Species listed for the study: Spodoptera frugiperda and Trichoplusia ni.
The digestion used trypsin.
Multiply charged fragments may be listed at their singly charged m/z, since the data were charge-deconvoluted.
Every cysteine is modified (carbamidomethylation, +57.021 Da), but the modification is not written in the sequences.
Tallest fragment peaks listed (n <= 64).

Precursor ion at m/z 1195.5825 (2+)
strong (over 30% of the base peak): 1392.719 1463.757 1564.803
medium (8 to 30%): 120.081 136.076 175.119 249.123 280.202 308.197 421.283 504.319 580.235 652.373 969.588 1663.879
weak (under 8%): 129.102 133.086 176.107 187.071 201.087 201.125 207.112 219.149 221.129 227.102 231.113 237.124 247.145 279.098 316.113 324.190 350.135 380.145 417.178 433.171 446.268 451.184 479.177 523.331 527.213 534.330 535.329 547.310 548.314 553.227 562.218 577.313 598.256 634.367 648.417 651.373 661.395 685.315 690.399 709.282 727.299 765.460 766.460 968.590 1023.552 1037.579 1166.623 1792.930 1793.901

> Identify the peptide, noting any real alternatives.
1. FTYDAEVTAPEEFTVLMSALR - 0.99

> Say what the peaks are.
1392.719 = y_12, 1564.803 = y_14, 1463.757 = y_13, 1663.879 = y_15, 136.076 = immonium Y, 120.081 = immonium F, 175.119 = y_1, 249.123 = b_2, 580.235 = b_5-H2O, 446.268 = y_4, 316.113 = internal-DAE, 527.213 = b_4, 201.087 = internal-AE, 380.145 = internal-TYD, 1166.623 = y_10, 221.129 = a_2, 350.135 = internal-YDA, 1037.579 = y_9, 690.399 = y_6, 451.184 = internal-TYDA, 577.313 = y_5, 479.177 = internal-YDAE, 231.113 = b_2-H2O, 279.098 = internal-YD, 727.299 = b_6, 1792.930 = y_16, 201.125 = internal-VT, 187.071 = internal-DA, 227.102 = internal-PE, 709.282 = b_6-H2O, 598.256 = b_5

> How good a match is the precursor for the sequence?
The error is -0.3 ppm relative to the theoretical m/z of 1195.5829.

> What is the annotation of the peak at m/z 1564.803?
At m/z 1564.803 the ion is y_14, which denotes the last 14 residues (TAPEEFTVLMSALR), charge 1+.

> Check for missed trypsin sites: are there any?
No missed cleavages.

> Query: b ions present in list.
b2, b4, b5 and b6.